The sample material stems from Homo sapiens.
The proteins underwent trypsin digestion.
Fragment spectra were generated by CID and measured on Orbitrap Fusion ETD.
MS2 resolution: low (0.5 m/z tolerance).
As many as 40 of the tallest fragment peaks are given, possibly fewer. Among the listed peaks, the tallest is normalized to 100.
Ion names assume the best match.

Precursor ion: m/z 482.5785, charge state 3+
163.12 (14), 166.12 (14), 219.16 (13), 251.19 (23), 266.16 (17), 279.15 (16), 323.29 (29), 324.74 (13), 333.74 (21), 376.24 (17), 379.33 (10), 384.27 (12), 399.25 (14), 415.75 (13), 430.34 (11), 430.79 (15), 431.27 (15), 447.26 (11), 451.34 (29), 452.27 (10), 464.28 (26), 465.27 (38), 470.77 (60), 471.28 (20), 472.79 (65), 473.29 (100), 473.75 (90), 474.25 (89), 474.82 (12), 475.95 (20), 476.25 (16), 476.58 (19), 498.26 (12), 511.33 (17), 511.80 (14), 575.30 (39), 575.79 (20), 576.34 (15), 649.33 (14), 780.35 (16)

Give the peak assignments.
{"y(1)+ +K[iTRAQ8plex]": 451.34, "y(3)++ +NT": 333.74, "y(4)++ +M": 399.25, "b(2)+ +DY": 279.15, "b(5)+ +QEL": 649.33, "b(6)+ +M": 780.35, "b(8)++ +NT": 498.26, "a(2)+": 251.19, "y(1)+ iso1": 452.27}

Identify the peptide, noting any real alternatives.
{"DYQELMNTK[iTRAQ8plex]": 0.95}

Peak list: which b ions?
b2, b5, b6 and b8.

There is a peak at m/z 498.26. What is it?
m/z 498.26 is b(8)++: the first 8 residues (DYQELMNT), charge 2+.